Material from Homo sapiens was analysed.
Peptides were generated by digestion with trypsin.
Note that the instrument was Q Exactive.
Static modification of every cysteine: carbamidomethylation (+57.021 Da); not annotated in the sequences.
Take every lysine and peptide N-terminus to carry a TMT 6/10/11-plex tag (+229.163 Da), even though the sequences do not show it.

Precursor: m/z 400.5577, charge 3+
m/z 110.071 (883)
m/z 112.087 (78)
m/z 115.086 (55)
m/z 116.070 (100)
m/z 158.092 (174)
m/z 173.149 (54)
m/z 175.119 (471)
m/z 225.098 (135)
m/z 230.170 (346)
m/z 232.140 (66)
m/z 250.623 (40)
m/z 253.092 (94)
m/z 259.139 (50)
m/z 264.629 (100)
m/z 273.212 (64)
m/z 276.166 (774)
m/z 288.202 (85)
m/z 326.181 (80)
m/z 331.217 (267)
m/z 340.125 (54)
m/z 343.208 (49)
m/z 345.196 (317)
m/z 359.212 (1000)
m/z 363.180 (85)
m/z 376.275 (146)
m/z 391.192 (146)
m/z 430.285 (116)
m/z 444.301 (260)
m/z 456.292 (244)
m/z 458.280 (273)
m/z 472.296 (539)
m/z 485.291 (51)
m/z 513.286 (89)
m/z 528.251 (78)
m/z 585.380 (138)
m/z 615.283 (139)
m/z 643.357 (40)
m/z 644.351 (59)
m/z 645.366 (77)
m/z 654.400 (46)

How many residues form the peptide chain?
Number of residues: 8.

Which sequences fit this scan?
EIISHDTR (0.99)

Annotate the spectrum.
b(1) = 359.212; imm H = 110.071; y(2) = 276.166; b(2) = 472.296; y(1) = 175.119; cleaved tag = 230.170; a(1) = 331.217; a(2) = 444.301; y(1)-NH3 = 158.092; y(3) = 391.192; y(5) = 615.283; b(3) = 585.380; SH internal = 225.098; y(4)(2+) = 264.629; HD internal = 253.092; y(4) = 528.251; imm R-NH3 = 112.087; SHD internal = 340.125; y(2)-NH3 = 259.139; b(4)-H2O = 654.400